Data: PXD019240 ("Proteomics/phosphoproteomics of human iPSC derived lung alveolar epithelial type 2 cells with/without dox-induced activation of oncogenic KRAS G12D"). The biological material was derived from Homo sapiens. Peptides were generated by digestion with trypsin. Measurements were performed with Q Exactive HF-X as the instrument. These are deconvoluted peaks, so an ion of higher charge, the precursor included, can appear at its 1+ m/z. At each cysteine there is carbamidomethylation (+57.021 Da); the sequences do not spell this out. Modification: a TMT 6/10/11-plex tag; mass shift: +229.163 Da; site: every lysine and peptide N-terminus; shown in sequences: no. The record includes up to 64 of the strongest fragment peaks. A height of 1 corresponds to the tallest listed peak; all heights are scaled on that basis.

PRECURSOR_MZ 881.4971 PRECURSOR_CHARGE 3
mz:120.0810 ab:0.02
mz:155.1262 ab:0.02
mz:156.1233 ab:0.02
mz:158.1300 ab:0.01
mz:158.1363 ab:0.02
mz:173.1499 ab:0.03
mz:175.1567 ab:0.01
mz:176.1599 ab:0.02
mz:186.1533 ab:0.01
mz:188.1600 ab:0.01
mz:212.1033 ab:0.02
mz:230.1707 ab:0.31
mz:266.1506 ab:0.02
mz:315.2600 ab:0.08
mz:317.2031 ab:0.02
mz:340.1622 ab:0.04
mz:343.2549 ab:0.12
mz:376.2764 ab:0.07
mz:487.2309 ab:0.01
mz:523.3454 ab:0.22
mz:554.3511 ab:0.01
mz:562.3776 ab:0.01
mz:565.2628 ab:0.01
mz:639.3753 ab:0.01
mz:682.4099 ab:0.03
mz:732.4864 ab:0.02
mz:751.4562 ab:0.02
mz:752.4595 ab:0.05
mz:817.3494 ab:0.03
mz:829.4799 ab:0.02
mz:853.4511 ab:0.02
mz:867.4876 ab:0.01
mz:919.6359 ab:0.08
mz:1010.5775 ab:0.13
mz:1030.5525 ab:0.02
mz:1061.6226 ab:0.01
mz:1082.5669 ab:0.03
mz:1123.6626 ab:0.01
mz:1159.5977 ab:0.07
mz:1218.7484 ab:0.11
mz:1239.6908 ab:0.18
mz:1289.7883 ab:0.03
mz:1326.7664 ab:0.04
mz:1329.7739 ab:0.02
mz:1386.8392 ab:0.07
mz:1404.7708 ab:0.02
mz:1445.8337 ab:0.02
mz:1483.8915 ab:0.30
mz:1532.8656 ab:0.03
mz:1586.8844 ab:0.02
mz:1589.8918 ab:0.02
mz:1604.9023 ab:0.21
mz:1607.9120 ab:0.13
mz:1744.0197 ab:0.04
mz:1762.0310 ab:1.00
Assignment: IPNQFQSDPPAPSDKSVK, probability 99%
PTMs: only the fixed ones
Error: +0.4 ppm
Explained intensity: 36%
Backbone bonds with an ion: 11 of 17
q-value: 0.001
Protein match: Heme-binding protein 1 (HEBP1, Q9NRV9)
Neutral mass: 2641.469 Da
Order not fixed by the main ion series: P2-N3, Q6-D8, P12-D14, S16-V17
What each peak is:
mz:120.0810 ab:0.02 <Imm-F>
mz:155.1262 ab:0.02 <?>
mz:156.1233 ab:0.02 <?>
mz:158.1300 ab:0.01 <?>
mz:158.1363 ab:0.02 <?>
mz:173.1499 ab:0.03 <?>
mz:175.1567 ab:0.01 <?>
mz:176.1599 ab:0.02 <?>
mz:186.1533 ab:0.01 <?>
mz:188.1600 ab:0.01 <?>
mz:212.1033 ab:0.02 <?>
mz:230.1707 ab:0.31 <intact tag>
mz:266.1506 ab:0.02 <internal PPA>
mz:315.2600 ab:0.08 <a1>
mz:317.2031 ab:0.02 <?>
mz:340.1622 ab:0.04 <internal PNQ>
mz:343.2549 ab:0.12 <b1>
mz:376.2764 ab:0.07 <y1>
mz:487.2309 ab:0.01 <internal PNQF>
mz:523.3454 ab:0.22 <?>
mz:554.3511 ab:0.01 <b3>
mz:562.3776 ab:0.01 <y3>
mz:565.2628 ab:0.01 <internal PPAPSD>
mz:639.3753 ab:0.01 <?>
mz:682.4099 ab:0.03 <b4>
mz:732.4864 ab:0.02 <?>
mz:751.4562 ab:0.02 <?>
mz:752.4595 ab:0.05 <?>
mz:817.3494 ab:0.03 <?>
mz:829.4799 ab:0.02 <b5>
mz:853.4511 ab:0.02 <?>
mz:867.4876 ab:0.01 <?>
mz:919.6359 ab:0.08 <y4>
mz:1010.5775 ab:0.13 <?>
mz:1030.5525 ab:0.02 <?>
mz:1061.6226 ab:0.01 <?>
mz:1082.5669 ab:0.03 <?>
mz:1123.6626 ab:0.01 <?>
mz:1159.5977 ab:0.07 <b8>
mz:1218.7484 ab:0.11 <y7>
mz:1239.6908 ab:0.18 <?>
mz:1289.7883 ab:0.03 <y8>
mz:1326.7664 ab:0.04 <?>
mz:1329.7739 ab:0.02 <?>
mz:1386.8392 ab:0.07 <y9>
mz:1404.7708 ab:0.02 <?>
mz:1445.8337 ab:0.02 <?>
mz:1483.8915 ab:0.30 <y10>
mz:1532.8656 ab:0.03 <?>
mz:1586.8844 ab:0.02 <?>
mz:1589.8918 ab:0.02 <?>
mz:1604.9023 ab:0.21 <?>
mz:1607.9120 ab:0.13 <?>
mz:1744.0197 ab:0.04 <?>
mz:1762.0310 ab:1.00 <?>